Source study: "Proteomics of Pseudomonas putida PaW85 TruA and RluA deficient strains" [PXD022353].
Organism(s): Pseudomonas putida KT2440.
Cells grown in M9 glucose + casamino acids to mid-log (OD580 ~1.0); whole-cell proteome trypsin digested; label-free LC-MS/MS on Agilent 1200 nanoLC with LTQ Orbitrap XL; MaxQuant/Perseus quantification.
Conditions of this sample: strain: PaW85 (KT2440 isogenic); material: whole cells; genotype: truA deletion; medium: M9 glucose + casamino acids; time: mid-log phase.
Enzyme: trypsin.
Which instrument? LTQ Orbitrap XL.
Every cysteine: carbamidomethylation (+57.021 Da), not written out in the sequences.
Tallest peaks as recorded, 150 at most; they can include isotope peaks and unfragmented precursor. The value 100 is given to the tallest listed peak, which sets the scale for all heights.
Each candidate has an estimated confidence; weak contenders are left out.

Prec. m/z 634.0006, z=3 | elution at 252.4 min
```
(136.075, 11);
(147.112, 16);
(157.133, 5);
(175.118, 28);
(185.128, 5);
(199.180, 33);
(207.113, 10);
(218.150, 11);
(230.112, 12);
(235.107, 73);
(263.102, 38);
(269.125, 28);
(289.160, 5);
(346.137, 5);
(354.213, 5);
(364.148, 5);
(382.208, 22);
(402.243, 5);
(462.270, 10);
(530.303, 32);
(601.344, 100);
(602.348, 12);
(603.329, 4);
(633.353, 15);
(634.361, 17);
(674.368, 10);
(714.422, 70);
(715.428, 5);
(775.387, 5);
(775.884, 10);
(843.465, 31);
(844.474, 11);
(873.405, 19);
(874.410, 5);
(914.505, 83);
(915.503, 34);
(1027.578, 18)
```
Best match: DFTQPGNIIAEIAQLNR [99%]
PTMs: none
Chemical formula: C83H134N24O27
Precursor error: -2.7 ppm
Matched intensity: 80%
Backbone bonds with an ion: 11 of 16
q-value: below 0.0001
From protein: Alpha-1,4-glucan:maltose-1-phosphate maltosyltransferase (glgE, Q88FM9)
Taxon: Pseudomonas putida
Precursor neutral mass: 1898.980 Da
Order not fixed by the main ion series: D1-F2, Q4-I8
Interpreted peaks: 157.133 internal IA-CO, 175.118 y1, 185.128 internal IA, 230.112 internal TQ, 235.107 a2, 263.102 b2, 269.125 internal PGN, 289.160 y2, 346.137 b3-H2O, 364.148 b3, 382.208 internal PGNI, 402.243 y3, 530.303 y4, 601.344 y5, 602.348 y5 iso1, 714.422 y6, 715.428 y6 iso1, 843.465 y7, 844.474 y7 iso1, 873.405 b8, 874.410 b8 iso1, 914.505 y8, 915.503 y8 iso1, 1027.578 y9